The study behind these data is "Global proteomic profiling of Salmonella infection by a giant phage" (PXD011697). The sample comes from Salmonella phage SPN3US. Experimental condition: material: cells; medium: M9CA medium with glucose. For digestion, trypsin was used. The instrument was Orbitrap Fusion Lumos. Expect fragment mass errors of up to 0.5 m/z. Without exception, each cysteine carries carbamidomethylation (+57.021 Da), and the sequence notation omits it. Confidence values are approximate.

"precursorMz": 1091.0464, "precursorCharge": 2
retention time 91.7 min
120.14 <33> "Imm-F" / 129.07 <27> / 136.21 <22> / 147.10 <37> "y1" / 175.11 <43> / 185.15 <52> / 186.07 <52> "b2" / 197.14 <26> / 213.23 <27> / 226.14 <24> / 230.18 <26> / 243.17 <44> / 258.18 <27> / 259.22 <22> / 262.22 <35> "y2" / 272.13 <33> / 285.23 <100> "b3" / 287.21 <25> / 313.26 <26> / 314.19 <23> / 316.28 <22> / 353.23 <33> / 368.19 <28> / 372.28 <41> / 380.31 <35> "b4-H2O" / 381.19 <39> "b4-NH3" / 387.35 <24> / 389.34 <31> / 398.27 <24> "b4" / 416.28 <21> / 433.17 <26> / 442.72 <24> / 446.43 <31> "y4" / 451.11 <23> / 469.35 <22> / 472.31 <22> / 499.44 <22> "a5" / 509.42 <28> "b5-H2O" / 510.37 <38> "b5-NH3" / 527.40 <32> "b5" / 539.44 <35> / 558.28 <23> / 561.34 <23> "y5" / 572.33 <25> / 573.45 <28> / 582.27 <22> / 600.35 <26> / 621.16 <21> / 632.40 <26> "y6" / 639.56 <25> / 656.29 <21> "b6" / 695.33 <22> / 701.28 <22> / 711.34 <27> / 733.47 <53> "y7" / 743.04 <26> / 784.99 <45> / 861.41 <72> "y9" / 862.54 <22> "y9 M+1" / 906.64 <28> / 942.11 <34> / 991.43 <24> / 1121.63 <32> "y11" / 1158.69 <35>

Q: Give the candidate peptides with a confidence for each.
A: QGVLEEFGVTM(+15.99)IGATADAIDK
Posterior probability: 99%

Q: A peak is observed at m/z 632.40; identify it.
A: m/z 632.40 is assigned as y6, that is, the last 6 residues (ADAIDK), charge 1+.

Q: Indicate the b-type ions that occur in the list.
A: b2, b3, b4, b5 and b6.